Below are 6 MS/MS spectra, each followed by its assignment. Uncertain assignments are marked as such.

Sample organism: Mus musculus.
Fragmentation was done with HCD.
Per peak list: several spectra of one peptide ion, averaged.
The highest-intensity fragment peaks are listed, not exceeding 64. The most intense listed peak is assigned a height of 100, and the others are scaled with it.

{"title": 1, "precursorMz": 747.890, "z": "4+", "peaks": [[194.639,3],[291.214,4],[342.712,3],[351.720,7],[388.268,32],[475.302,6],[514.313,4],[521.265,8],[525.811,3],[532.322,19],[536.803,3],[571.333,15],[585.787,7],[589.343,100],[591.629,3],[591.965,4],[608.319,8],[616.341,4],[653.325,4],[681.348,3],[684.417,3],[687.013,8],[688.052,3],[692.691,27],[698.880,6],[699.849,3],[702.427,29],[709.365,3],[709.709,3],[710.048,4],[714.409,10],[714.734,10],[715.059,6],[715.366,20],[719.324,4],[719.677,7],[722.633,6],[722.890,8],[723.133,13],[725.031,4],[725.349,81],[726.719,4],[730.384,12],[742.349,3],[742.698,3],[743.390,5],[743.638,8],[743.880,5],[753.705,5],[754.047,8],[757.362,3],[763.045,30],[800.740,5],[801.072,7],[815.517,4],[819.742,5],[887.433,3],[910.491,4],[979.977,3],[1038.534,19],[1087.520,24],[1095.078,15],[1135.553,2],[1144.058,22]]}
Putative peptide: (+144.10)-SK(+144.10)ES(+79.97)LQEAGK(+144.10)SDANTDLIGGSPK(+144.10)
How sure: 0.70
Close rivals: (+144.10)-S(+79.97)K(+144.10)ESLQEAGK(+144.10)SDANTDLIGGSPK(+144.10) 0.20; (+144.10)-SK(+144.10)ESLQEAGK(+144.10)S(+79.97)DANTDLIGGSPK(+144.10) 0.05
Positional isomers that this scan does not fully resolve.
From protein: Monocarboxylate transporter 1 (Slc16a1, P53986)
Peak labels for the first candidate: y(1) at 291.214, y(2) at 388.268, y(2)(2+) at 194.639, y(3) at 475.302, y(4) at 532.322, y(5) at 589.343, y(6) at 702.427, y(6)(2+) at 351.720, y(7) at 815.517, y(18)(2+) at 1038.534, y(18)(3+) at 692.691, y(19)(2+) at 1095.078, y(19)(3+) at 730.384, b(6)(2+) at 521.265, b(7)(2+) at 585.787, b(12)(3+) at 591.629, b(14)(3+) at 653.325, b(15)(3+) at 687.013, b(16)(2+) at 1087.520, b(16)(3+) at 725.349, b(17)(2+) at 1144.058, b(17)(3+) at 763.045, b(18)(3+) at 800.740, b(19)(3+) at 819.742, y(4)-H2O at 514.313, y(5)-H2O at 571.333, y(6)-H2O at 684.417, y(6)-H2O(2+) at 342.712, b(3)-NH3 at 616.341, b(7)-H3PO4(2+) at 536.803, b(17)-NH3(2+) at 1135.553, precursor-H2O(4+) at 743.390, precursor-NH3(4+) at 743.638, b(12)(3+) isotope at 591.965, precursor-NH3(4+) isotope at 743.880, b(18)(3+) isotope at 801.072

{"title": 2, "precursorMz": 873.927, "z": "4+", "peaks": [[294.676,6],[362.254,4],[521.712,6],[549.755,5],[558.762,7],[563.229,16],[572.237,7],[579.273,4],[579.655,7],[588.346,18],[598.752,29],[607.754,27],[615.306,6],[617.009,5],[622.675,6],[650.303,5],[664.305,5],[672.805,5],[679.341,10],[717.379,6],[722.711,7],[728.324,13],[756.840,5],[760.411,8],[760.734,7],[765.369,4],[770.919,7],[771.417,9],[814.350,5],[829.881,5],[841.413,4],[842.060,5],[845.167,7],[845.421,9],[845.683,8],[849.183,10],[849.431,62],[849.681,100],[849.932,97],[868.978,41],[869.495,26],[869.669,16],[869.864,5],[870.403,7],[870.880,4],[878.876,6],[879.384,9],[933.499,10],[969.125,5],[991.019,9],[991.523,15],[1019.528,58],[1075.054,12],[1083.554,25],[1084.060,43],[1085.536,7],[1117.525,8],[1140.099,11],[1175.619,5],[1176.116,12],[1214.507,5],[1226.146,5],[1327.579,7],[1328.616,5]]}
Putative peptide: (+144.10)-SFS(+79.97)MHDLTAIQGDEPVGHRPYQTLPEAK(+144.10)
How sure: 0.70
Close rivals: (+144.10)-S(+79.97)FSMHDLTAIQGDEPVGHRPYQTLPEAK(+144.10) 0.15
Positional isomers that this scan does not fully resolve.
From protein: Receptor expression-enhancing protein 3 (Reep3, Q99KK1)
Peak labels for the first candidate: y(2) at 362.254, y(4) at 588.346, y(4)(2+) at 294.676, y(12)(2+) at 770.919, y(14)(2+) at 868.978, y(14)(3+) at 579.655, y(15)(2+) at 933.499, y(15)(3+) at 622.675, y(16)(2+) at 991.019, y(17)(2+) at 1019.528, y(18)(2+) at 1083.554, y(18)(3+) at 722.711, y(19)(2+) at 1140.099, y(19)(3+) at 760.411, y(20)(2+) at 1175.619, y(21)(2+) at 1226.146, b(7)(2+) at 521.712, b(8)(2+) at 572.237, b(9) at 1214.507, b(9)(2+) at 607.754, b(10) at 1327.579, b(10)(2+) at 664.305, b(11)(2+) at 728.324, b(12)(2+) at 756.840, b(13)(2+) at 814.350, b(14)(2+) at 878.876, b(24)(3+) at 969.125, y(18)-NH3(2+) at 1075.054, b(4)-H3PO4 at 579.273, b(8)-H2O(2+) at 563.229, b(9)-H3PO4(2+) at 558.762, b(9)-H2O(2+) at 598.752, b(10)-H3PO4(2+) at 615.306, b(11)-H3PO4(2+) at 679.341, b(13)-H3PO4(2+) at 765.369, b(14)-H3PO4(2+) at 829.881, b(14)-H2O(2+) at 869.864, precursor-H3PO4(4+) at 849.431, precursor-NH3(4+) at 869.669, y(19)(3+) isotope at 760.734, y(12)(2+) isotope at 771.417, precursor-H3PO4(4+) isotope at 849.681, precursor-H3PO4(4+) 2nd isotope at 849.932, b(14)(2+) isotope at 879.384, y(16)(2+) isotope at 991.523, y(18)(2+) isotope at 1084.060, y(20)(2+) isotope at 1176.116

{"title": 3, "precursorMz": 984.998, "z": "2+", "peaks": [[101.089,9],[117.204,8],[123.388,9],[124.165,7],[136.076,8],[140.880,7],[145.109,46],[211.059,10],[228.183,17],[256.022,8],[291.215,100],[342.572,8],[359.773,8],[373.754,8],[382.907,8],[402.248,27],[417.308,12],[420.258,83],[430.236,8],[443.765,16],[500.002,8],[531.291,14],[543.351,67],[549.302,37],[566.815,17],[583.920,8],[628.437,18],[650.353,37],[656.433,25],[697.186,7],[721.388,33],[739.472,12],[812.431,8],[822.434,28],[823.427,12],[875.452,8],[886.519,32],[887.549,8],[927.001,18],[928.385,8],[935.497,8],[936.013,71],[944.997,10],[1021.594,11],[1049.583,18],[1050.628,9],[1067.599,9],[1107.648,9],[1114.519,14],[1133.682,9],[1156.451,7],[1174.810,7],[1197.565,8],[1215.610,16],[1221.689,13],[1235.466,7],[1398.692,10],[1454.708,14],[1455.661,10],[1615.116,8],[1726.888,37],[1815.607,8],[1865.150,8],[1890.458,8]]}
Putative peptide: (+144.10)-K(+144.10)GS(+79.97)ITEYTATEEK(+144.10)
How sure: 0.90
Close rivals: (+144.10)-K(+144.10)GSIT(+79.97)EYTATEEK(+144.10) 0.10
Positional isomers that this scan does not fully resolve.
Formula: C74[13C]9H138N18[15N]3O31P; Cleavages seen: 7 of 12; From protein: BCL2/adenovirus E1B 19 kDa protein-interacting protein 2 (Bnip2, O54940); Residues whose order the peaks leave open: G2-Y7
Peak labels for the first candidate: y(1) at 291.215, y(2) at 420.258, y(3) at 549.302, y(4) at 650.353, y(5) at 721.388, y(6) at 822.434, b(1) at 417.308, y(2)-H2O at 402.248, y(3)-H2O at 531.291, y(12)-H3PO4 at 1454.708, b(3)-H3PO4 at 543.351, b(4)-H3PO4 at 656.433, b(6)-H3PO4 at 886.519, b(6)-H3PO4(2+) at 443.765, b(7)-H3PO4 at 1049.583, precursor-H3PO4(2+) at 936.013, imm Y at 136.076, intact tag at 145.109, y(6) isotope at 823.427

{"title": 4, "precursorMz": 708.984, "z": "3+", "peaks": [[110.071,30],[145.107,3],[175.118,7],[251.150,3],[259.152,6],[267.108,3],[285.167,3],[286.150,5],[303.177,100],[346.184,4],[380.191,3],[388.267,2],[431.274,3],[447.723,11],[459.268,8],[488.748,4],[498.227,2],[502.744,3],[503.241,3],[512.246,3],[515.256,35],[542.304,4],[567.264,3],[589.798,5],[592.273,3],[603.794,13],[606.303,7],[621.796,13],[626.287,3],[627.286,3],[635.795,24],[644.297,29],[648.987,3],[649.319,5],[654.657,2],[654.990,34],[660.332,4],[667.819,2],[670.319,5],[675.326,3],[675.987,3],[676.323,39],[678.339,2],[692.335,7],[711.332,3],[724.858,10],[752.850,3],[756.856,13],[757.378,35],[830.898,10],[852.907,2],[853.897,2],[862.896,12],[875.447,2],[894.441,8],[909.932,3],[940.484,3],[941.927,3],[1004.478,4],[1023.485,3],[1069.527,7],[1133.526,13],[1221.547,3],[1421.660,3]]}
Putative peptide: (+144.10)-NSLM(+15.99)SLS(+79.97)EEHLEPDQR
How sure: 0.90
Close rivals: (+144.10)-NSLM(+15.99)S(+79.97)LSEEHLEPDQR 0.10
Positional isomers that this scan does not fully resolve.
Formula: C81[13C]3H138N24[15N]O35PS; Cleavages seen: 11 of 15; From protein: A-kinase anchor protein 13 (Akap13, E9Q394); Residues whose order the peaks leave open: S5-E8, P13-D14
Peak labels for the first candidate: y(1) at 175.118, y(2) at 303.177, y(4) at 515.256, y(5) at 644.297, y(6) at 757.378, y(7) at 894.441, y(7)(2+) at 447.723, y(8) at 1023.485, y(8)(2+) at 512.246, b(1) at 259.152, b(2) at 346.184, b(3) at 459.268, b(4) at 606.303, y(2)-H2O at 285.167, y(2)-NH3 at 286.150, y(4)-NH3 at 498.227, y(5)-H2O at 626.287, y(8)-H2O(2+) at 503.241, y(10)-H3PO4 at 1221.547, y(11)-H3PO4(2+) at 667.819, y(12)-H3PO4 at 1421.660, y(12)-H3PO4(2+) at 711.332, b(4)-CH4SO at 542.304, b(5)-H2O at 675.326, b(7)-H3PO4 at 875.447, b(8)-H3PO4 at 1004.478, b(9)-H3PO4 at 1133.526, b(10)-H3PO4(2+) at 635.795, b(11)-H3PO4(2+) at 692.335, b(12)-H3PO4(2+) at 756.856, b(14)-H3PO4(2+) at 862.896, a(3) at 431.274, precursor-H3PO4(3+) at 676.323, int(HL) at 251.150, int(EH) at 267.108, int(EHL) at 380.191, imm H at 110.071, intact tag at 145.107

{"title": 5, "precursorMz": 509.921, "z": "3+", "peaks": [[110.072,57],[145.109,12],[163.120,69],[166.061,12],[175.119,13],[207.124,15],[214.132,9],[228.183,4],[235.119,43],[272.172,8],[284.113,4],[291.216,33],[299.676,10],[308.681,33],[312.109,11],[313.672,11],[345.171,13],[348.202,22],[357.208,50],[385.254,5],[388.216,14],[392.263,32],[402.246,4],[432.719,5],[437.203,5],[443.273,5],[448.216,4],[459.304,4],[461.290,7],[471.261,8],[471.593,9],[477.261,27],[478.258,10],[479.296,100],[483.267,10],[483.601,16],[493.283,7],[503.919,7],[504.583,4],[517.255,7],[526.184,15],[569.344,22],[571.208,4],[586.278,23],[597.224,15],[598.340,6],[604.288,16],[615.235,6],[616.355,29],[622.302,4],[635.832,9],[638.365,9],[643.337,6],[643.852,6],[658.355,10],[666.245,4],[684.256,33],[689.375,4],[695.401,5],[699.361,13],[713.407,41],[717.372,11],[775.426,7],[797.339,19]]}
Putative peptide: (+144.10)-S(+79.97)MTASLPHSTK(+144.10)
How sure: 0.99
Formula: C56[13C]6H107N16[15N]2O22PS; Cleavages seen: 7 of 10; From protein: Macrophage scavenger receptor types I and II (Msr1, P30204); Residues whose order the peaks leave open: M2-A4, S5-L6
Peak labels: y(1) at 291.216, y(2) at 392.263, y(3) at 479.296, y(4) at 616.355, y(4)(2+) at 308.681, y(5) at 713.407, y(5)(2+) at 357.208, b(1) at 312.109, b(4) at 615.235, y(3)-H2O at 461.290, y(4)-H2O at 598.340, y(4)-H2O(2+) at 299.676, y(5)-H2O at 695.401, y(5)-H2O(2+) at 348.202, b(2)-H3PO4 at 345.171, b(3)-H2O at 526.184, b(4)-H3PO4 at 517.255, b(4)-H2O at 597.224, b(5)-H3PO4 at 604.288, b(5)-H2O at 684.256, b(6)-H3PO4 at 717.372, b(6)-H2O at 797.339, a(1) at 284.113, precursor-H3PO4(3+) at 477.261, precursor-H2O(3+) at 503.919, int(PH-CO) at 207.124, int(PH) at 235.119, imm H at 110.072, intact tag at 145.109

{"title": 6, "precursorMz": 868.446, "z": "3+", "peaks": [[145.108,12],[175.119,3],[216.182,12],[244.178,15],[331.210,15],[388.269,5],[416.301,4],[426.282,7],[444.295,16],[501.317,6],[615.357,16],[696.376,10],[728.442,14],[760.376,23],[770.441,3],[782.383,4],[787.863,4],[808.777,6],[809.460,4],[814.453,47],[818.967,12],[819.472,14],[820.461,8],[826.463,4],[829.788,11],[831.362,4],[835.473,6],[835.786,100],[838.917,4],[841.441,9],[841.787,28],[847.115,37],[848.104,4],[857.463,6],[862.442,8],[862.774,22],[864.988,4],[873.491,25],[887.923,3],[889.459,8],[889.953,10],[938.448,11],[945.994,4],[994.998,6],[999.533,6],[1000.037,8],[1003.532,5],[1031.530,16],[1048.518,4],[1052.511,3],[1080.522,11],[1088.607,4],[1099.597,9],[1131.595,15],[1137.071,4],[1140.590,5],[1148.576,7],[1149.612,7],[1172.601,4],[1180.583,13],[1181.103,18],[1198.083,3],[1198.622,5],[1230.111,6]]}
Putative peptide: (+144.10)-VSIGNITLSPAVSRHS(+79.97)PVQM(+15.99)NR
How sure: 0.85
Close rivals: (+144.10)-VSIGNITLSPAVS(+79.97)RHSPVQM(+15.99)NR 0.10; (+144.10)-VSIGNITLS(+79.97)PAVSRHSPVQM(+15.99)NR 0.05
Positional isomers that this scan does not fully resolve.
Formula: C104[13C]3H184N34[15N]O36PS; Cleavages seen: 11 of 21; From protein: F-BAR domain only protein 2 (Fcho2, Q3UQN2); Residues whose order the peaks leave open: L8-S9, P10-R14, H15-S16, P17-N21
Peak labels for the first candidate: y(1) at 175.119, y(6) at 760.376, y(13)(2+) at 787.863, y(15)(2+) at 887.923, y(16)(2+) at 938.448, y(17)(2+) at 994.998, y(19)(2+) at 1080.522, y(20)(2+) at 1137.071, y(21)(2+) at 1180.583, b(1) at 244.178, b(2) at 331.210, b(3) at 444.295, b(4) at 501.317, b(5) at 615.357, b(6) at 728.442, b(14)(2+) at 770.441, y(6)-CH4SO at 696.376, y(14)-H3PO4(2+) at 782.383, y(16)-H3PO4(2+) at 889.459, y(17)-H3PO4(2+) at 945.994, y(19)-H3PO4(2+) at 1031.530, y(19)-CH4SO(2+) at 1048.518, y(21)-H3PO4(2+) at 1131.595, y(21)-CH4SO(2+) at 1148.576, b(3)-H2O at 426.282, b(16)-H3PO4(2+) at 873.491, a(1) at 216.182, a(3) at 416.301, precursor-H3PO4(3+) at 835.786, precursor-CH4SO(3+) at 847.115, precursor-H2O(3+) at 862.442, precursor-NH3(3+) at 862.774, intact tag at 145.108, y(16)-H3PO4(2+) isotope at 889.953, y(21)(2+) isotope at 1181.103